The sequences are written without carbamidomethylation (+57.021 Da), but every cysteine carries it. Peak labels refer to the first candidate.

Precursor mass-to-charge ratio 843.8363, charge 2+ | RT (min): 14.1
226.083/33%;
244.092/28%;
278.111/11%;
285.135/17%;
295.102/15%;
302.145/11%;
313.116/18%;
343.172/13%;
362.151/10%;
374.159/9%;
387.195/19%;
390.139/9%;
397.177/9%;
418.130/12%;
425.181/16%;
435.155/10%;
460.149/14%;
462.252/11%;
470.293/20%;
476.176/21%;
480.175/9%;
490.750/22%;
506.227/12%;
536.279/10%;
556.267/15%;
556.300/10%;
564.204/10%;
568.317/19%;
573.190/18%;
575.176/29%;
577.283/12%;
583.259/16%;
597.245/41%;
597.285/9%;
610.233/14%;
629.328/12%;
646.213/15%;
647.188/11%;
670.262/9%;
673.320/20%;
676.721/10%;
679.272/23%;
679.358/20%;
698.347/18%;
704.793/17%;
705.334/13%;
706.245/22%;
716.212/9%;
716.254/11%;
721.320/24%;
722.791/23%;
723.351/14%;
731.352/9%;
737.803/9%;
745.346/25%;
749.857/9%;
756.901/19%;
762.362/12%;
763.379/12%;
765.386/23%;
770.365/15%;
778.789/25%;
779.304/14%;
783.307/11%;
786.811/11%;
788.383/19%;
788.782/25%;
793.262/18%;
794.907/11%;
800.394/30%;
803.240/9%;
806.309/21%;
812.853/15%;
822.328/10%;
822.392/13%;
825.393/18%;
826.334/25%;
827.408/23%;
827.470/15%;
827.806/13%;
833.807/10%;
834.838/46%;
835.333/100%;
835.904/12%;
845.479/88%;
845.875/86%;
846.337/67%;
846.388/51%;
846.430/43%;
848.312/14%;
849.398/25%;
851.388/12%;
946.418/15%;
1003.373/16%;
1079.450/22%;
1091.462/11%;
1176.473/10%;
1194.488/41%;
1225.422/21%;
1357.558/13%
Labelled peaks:
| m/z | ion |
|---|---|
| 462.25 | y4 |
| 577.28 | y5 +D |
| 705.33 | y6 +Q |
| 762.36 | y7 +G |
| 849.40 | y8 +S |
| 1079.45 | y10 +DD |
| 597.25 | y11++ +N |
| 786.81 | y14++ +ESY |
| 244.09 | b2 +NE |
| 1225.42 | b11 |
| 745.35 | y7-NH3 |
| 946.42 | y9-H2O |
| 1176.47 | y11-NH3 |
| 670.26 | y12-NH3++ |
| 226.08 | b2-H2O |
| 313.12 | b3-H2O |
| 476.18 | b4-H2O |
| 706.25 | b6-NH3 |
| 834.84 | p-H2O++ |
| 835.33 | p-NH3++ |
| 480.18 | int. SYND |
Matches: {"NESYNDDSGQDDSLK": "99%"}
Modifications: none
Matched intensity: 25%
Observed mass: 1685.658 Da

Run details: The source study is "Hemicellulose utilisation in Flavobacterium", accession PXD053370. Species: Flavobacterium sp. F52. Recorded for this sample: strain: DSM2064 (UW101); material: whole cells; medium: minimal A medium with xyloglucan. Peptides were produced with trypsin as the protease. The mass spectrometer was Orbitrap Fusion.